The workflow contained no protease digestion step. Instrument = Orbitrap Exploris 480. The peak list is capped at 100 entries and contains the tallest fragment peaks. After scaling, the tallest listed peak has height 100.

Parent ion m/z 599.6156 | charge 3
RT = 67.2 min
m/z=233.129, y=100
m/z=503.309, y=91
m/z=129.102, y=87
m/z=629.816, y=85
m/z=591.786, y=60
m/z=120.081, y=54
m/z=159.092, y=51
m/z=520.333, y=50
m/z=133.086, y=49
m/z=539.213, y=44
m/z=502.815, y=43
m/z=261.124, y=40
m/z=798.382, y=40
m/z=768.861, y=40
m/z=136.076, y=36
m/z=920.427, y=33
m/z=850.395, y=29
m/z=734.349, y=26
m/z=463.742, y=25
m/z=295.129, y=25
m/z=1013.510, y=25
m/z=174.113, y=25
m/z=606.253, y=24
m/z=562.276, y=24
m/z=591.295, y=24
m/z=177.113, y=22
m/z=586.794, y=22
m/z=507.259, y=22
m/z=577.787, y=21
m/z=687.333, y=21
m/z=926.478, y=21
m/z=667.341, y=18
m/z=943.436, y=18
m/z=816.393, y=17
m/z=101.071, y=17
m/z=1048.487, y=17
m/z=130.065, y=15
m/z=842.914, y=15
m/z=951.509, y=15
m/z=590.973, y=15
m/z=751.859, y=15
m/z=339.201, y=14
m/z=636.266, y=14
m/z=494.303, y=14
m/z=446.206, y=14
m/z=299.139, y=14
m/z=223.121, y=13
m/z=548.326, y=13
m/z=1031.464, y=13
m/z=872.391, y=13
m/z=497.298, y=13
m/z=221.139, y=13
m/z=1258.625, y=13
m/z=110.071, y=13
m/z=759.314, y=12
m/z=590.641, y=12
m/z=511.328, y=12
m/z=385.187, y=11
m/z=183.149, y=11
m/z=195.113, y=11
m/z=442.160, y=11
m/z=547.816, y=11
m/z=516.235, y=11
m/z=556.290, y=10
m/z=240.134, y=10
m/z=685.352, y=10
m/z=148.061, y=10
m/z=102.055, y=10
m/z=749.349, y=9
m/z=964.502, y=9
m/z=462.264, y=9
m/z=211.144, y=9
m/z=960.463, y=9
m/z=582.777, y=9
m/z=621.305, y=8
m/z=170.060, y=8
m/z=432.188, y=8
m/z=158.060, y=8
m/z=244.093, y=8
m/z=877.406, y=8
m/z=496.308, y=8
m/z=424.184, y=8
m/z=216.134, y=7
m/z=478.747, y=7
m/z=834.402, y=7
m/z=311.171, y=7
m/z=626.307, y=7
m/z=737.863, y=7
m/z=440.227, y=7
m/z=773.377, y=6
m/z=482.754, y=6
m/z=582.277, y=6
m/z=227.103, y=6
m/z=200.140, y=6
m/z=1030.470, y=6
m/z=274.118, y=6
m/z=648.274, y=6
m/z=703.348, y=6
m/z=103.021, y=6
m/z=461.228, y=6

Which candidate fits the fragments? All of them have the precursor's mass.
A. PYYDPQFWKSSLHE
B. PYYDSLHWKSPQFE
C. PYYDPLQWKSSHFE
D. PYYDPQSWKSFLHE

Answer: C

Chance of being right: 99%
Assigned peaks: 148.061 y(1), 295.129 y(2), 432.188 y(3), 606.253 y(5), 734.349 y(6), 920.427 y(7), 1048.487 y(8), 1258.625 y(10), 629.816 y(10)^2, 687.333 y(11)^2, 768.861 y(12)^2, 850.395 y(13)^2, 261.124 b(2), 424.184 b(3), 539.213 b(4), 636.266 b(5), 749.349 b(6), 877.406 b(7), 751.859 b(12)^2, 1030.470 y(8)-18, 1031.464 y(8)-17, 516.235 y(8)-17^2, 621.305 y(10)-17^2, 816.393 b(13)-18^2, 233.129 a(2), 339.201 internal-PLQ, 440.227 internal-KSSH, 442.160 internal-YYD, 101.071 imm(Q), 102.055 imm(E), 110.071 imm(H), 120.081 imm(F), 136.076 imm(Y), 159.092 imm(W)